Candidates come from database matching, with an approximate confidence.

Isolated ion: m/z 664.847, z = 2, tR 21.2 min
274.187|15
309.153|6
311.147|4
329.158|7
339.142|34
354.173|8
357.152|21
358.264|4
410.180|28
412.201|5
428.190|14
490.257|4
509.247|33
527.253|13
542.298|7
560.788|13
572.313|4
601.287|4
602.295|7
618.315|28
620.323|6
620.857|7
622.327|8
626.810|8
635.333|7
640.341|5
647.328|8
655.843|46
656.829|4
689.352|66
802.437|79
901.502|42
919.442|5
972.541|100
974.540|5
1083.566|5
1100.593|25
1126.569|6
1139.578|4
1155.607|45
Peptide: (ac)-WQAVLAQTDVR (high)
Mods: acetylation on the N-terminus
Intensity explained: 78%
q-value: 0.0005
Organism: Homo sapiens
Neutral mass: 1327.679 Da
Order not fixed by the main ion series: T8-D9, V10-R11
Identified fragments: y2 274.187, a2 329.158, b2-H2O 339.142, b2 357.152, b3-H2O 410.180, b3 428.190, y4 490.257, b4-H2O 509.247, b4 527.253, y5-NH3 601.287, y5 618.315, b5-H2O 622.327, b5 640.341, precursor-H2O++ 655.843, y6 689.352, y7 802.437, y8 901.502, y9 972.541, y10-NH3 1083.566, y10 1100.593

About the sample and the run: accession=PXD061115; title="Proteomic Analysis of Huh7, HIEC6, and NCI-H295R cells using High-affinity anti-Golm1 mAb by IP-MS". The sample was prepared from Homo sapiens. Sample details: strain: HIEC-6; treatment: control IgG pull-down; extract: immunoprecipitation. Digestion: trypsin. The measurements were made on Bruker Daltonics timsTOF series.